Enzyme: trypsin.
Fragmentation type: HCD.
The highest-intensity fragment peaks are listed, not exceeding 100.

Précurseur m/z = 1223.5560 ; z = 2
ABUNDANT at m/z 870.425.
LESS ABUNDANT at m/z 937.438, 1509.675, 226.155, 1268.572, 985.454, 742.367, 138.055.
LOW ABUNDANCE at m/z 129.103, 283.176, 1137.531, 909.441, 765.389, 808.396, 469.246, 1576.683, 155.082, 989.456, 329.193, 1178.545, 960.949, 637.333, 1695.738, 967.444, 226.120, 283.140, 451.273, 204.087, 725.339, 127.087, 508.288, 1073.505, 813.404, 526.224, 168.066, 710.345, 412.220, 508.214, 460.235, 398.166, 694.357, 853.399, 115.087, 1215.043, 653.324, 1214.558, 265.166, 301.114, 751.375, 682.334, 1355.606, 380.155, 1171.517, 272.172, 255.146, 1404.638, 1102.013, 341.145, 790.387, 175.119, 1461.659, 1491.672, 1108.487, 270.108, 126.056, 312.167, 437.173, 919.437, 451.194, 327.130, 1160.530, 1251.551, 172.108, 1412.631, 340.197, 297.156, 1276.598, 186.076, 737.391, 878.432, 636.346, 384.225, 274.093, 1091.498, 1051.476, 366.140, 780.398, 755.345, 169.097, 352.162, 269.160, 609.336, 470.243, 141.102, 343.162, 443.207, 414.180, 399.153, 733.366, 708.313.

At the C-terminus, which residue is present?
R, arginine.

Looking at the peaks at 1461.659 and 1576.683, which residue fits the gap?
The residue mass of asparagine (N) with deamidation is 115.027, which matches the gap of 115.024.

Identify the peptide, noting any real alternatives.
GDAGPAGPKGEPGSPGEN[Deamidated]GAPGQMGPR (prob. 0.99)

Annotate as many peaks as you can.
[(127.087, "internal GP-CO"), (141.102, "internal PA-CO"), (155.082, "internal GP"), (169.097, "internal PA"), (175.119, "y1"), (226.120, "internal AGP"), (226.155, "internal PK"), (255.146, "y2-NH3"), (272.172, "y2"), (283.140, "internal PGQ"), (283.176, "internal GPK"), (297.156, "internal AGPA"), (301.114, "b4"), (312.167, "y3-NH3"), (329.193, "y3"), (340.197, "internal GPKG"), (341.145, "internal DAGP"), (380.155, "b5-H2O"), (398.166, "b5"), (399.153, "internal PGEN[Deamidated]"), (412.220, "internal PKGE"), (414.180, "internal PGQM"), (443.207, "y4-NH3"), (451.194, "b6-H2O"), (460.235, "y4"), (508.214, "b7-H2O"), (508.288, "internal PAGPKG"), (526.224, "b7"), (725.339, "y7-NH3"), (733.366, "b9-H2O"), (742.367, "y7"), (751.375, "b9"), (755.345, "y16²⁺"), (780.398, "a10"), (790.387, "b10-H2O"), (808.396, "b10"), (813.404, "y8"), (853.399, "y9-NH3"), (870.425, "y9"), (909.441, "a11"), (937.438, "b11"), (960.949, "y20²⁺"), (985.454, "y10"), (989.456, "y21²⁺"), (1073.505, "y23²⁺"), (1102.013, "y24²⁺"), (1137.531, "y25²⁺"), (1160.530, "b14-H2O"), (1171.517, "y12"), (1178.545, "b14"), (1214.558, "p-H2O²⁺"), (1215.043, "p-NH3²⁺"), (1251.551, "y13-NH3"), (1268.572, "y13"), (1355.606, "y14"), (1412.631, "y15"), (1461.659, "b17"), (1491.672, "y16-H2O"), (1509.675, "y16"), (1576.683, "b18"), (1695.738, "y18")]